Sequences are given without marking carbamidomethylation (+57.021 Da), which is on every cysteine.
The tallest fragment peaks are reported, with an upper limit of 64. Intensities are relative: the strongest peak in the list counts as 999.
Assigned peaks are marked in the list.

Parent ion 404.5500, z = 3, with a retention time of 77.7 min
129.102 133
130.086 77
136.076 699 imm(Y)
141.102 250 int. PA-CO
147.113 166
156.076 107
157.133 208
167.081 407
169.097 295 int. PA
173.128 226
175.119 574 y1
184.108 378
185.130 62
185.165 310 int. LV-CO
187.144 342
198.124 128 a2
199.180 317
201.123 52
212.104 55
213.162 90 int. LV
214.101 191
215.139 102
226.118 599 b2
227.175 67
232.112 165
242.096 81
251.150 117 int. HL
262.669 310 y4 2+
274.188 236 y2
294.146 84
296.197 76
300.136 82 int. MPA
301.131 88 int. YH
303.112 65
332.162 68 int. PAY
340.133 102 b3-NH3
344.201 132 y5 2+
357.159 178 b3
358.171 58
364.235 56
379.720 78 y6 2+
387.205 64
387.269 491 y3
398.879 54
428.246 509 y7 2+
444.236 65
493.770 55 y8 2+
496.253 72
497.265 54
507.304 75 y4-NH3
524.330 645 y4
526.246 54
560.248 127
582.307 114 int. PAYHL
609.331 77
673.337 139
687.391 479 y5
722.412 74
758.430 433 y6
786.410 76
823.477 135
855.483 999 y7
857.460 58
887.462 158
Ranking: {"PQMPAYHLVR": "very high, 99%"}
Elemental formula: C55H86N16O13S
Cleavages seen: 8 of 9
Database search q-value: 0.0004
Source protein: AMP nucleosidase (amn, Q1LAT2)
Protein positions: 269-278
Species: Cupriavidus metallidurans
Precursor neutral mass: 1210.628 Da
Peptide ends: one end was not made by the enzyme
Residues whose order the peaks leave open: P1-Q2

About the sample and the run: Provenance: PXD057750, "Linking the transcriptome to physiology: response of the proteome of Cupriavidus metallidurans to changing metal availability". Material from Cupriavidus metallidurans CH34 was analysed. Sample details: medium: Tris-buffered mineral salt medium with sodium gluconate. Cleavage enzyme: trypsin. How were the spectra acquired? On Orbitrap Exploris 480, using HCD.